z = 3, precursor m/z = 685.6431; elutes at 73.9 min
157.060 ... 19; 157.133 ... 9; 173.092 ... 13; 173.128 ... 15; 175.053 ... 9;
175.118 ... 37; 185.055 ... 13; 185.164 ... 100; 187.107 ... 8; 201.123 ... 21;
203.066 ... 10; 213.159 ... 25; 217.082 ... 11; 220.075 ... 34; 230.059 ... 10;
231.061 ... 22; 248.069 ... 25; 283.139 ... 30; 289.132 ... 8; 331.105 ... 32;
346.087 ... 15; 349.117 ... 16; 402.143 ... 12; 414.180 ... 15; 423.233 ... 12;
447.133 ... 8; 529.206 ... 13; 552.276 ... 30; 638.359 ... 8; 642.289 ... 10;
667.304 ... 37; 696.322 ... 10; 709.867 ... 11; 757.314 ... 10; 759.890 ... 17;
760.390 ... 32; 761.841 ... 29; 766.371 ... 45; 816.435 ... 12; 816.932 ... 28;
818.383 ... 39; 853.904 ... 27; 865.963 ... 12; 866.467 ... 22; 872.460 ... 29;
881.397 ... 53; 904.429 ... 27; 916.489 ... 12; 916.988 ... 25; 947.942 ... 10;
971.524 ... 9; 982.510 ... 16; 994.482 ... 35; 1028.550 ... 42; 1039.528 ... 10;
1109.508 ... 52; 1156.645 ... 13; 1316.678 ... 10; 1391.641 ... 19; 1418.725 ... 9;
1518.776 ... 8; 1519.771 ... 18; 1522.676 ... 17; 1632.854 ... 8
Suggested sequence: C(cam)STALMN(-nh3)GKDLDVDETFR (75%)
Assignments:
157.060 ... 19 "?"; 157.133 ... 9 "?"; 173.092 ... 13 "int TA"; 173.128 ... 15 "?"; 175.053 ... 9 "?";
175.118 ... 37 "y1"; 185.055 ... 13 "?"; 185.164 ... 100 "?"; 187.107 ... 8 "?"; 201.123 ... 21 "?";
203.066 ... 10 "?"; 213.159 ... 25 "?"; 217.082 ... 11 "?"; 220.075 ... 34 "a2"; 230.059 ... 10 "b2-H2O";
231.061 ... 22 "?"; 248.069 ... 25 "b2"; 283.139 ... 30 "int N(-nh3)GK"; 289.132 ... 8 "?"; 331.105 ... 32 "b3-H2O";
346.087 ... 15 "?"; 349.117 ... 16 "b3"; 402.143 ... 12 "b4-H2O"; 414.180 ... 15 "int MN(-nh3)GK"; 423.233 ... 12 "y3";
447.133 ... 8 "?"; 529.206 ... 13 "?"; 552.276 ... 30 "y4"; 638.359 ... 8 "?"; 642.289 ... 10 "?";
667.304 ... 37 "y5"; 696.322 ... 10 "y12++"; 709.867 ... 11 "?"; 757.314 ... 10 "?"; 759.890 ... 17 "?";
760.390 ... 32 "?"; 761.841 ... 29 "y13++"; 766.371 ... 45 "y6"; 816.435 ... 12 "?"; 816.932 ... 28 "?";
818.383 ... 39 "y14++"; 853.904 ... 27 "y15++"; 865.963 ... 12 "?"; 866.467 ... 22 "?"; 872.460 ... 29 "?";
881.397 ... 53 "y7"; 904.429 ... 27 "y16++"; 916.489 ... 12 "?"; 916.988 ... 25 "?"; 947.942 ... 10 "y17++";
971.524 ... 9 "?"; 982.510 ... 16 "?"; 994.482 ... 35 "y8"; 1028.550 ... 42 "?"; 1039.528 ... 10 "?";
1109.508 ... 52 "y9"; 1156.645 ... 13 "?"; 1316.678 ... 10 "?"; 1391.641 ... 19 "y12"; 1418.725 ... 9 "?";
1518.776 ... 8 "?"; 1519.771 ... 18 "?"; 1522.676 ... 17 "y13"; 1632.854 ... 8 "?"

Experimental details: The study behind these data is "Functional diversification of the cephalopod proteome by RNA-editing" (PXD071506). Organisms in this study: Homo sapiens and Doryteuthis pealeii. The study examines how extensive ADAR-mediated RNA editing (protein recoding) in the squid Doryteuthis pealeii reshapes the proteome, covering protein abundance, stability, subcellular localization, post-translational modifications and enzyme activity. It uses multi-protease abundance proteomics, phosphoproteomics and solvent-shift assays, with follow-up functional work on edited variants of the E3 ligase MARCHF5. The peptides come from proteins digested with trypsin. MS2 spectra: HCD, acquired on Orbitrap Exploris 480.